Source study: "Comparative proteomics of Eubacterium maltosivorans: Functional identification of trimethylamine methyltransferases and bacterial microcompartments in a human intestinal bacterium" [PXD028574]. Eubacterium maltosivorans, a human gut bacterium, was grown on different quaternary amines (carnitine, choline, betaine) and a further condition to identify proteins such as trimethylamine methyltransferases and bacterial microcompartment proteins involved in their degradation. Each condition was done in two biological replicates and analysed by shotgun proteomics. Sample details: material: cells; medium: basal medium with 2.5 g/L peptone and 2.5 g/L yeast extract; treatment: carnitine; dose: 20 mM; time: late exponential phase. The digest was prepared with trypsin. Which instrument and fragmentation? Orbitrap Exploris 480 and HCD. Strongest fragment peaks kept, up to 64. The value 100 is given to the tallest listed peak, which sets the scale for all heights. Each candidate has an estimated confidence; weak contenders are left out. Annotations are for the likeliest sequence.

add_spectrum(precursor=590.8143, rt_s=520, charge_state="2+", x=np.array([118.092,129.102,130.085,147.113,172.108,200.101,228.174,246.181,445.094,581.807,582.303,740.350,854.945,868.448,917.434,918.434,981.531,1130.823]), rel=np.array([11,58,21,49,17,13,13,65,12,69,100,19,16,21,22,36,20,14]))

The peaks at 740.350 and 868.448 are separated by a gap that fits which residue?
Observed 128.098, residue mass 128.095, matched to lysine (K).

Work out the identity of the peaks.
147.113 y1 +K | 246.181 y2 +V | 740.350 y6 | 868.448 y7 +K | 981.531 y8 +L | 200.101 b2 +QA | 129.102 y1-H2O | 130.085 y1-NH3 | 917.434 b8-H2O | 918.434 b8-NH3 | 172.108 a2 | 581.807 p-H2O 2+ | 582.303 p-NH3 2+

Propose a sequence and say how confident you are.
1. QALKYESDVK: 99%

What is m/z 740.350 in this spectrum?
m/z 740.350 is assigned as y6, that is, the last 6 residues (YESDVK), charge 1+.